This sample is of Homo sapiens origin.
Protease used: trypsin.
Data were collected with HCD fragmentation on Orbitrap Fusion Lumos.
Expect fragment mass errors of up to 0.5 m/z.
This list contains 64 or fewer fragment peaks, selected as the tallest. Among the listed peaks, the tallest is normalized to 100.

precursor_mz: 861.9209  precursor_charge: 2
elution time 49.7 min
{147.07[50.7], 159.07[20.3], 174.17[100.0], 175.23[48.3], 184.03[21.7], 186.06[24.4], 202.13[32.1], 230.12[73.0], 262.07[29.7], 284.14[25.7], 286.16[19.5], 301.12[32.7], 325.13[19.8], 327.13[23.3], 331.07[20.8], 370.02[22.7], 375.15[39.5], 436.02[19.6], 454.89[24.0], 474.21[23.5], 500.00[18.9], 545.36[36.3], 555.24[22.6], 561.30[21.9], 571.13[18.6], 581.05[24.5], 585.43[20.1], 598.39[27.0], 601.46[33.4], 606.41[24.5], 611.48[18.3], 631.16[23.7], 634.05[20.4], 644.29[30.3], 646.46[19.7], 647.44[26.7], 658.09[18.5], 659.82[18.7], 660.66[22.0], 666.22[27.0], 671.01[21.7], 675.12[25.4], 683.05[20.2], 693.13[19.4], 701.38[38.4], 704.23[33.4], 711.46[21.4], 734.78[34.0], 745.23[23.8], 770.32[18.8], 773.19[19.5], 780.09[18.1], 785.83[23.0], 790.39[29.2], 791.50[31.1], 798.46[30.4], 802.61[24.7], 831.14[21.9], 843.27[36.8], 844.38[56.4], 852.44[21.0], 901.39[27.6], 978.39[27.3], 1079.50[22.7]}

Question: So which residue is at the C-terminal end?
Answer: The residue is lysine (K).

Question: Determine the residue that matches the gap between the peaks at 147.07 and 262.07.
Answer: The interval measures 115.00 and matches aspartate (D), residue mass 115.03.

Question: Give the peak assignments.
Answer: y1 = 147.07; a2 = 202.13; b2 = 230.12; y2 = 262.07; b3-NH3 = 284.14; b3 = 301.12; b4-H2O = 370.02; y3 = 375.15; y4 = 474.21; y5 = 545.36; y6 or b6 = 644.29; y7 = 701.38; b7 = 745.23; y9 = 978.39; y10 or b10 = 1079.50

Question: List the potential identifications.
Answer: NDASQQTNYGVAVLDK, 99%

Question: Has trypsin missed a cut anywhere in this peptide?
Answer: Count: 0.

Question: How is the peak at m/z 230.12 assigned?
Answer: m/z 230.12 is b2: the first 2 residues (ND), charge 1+.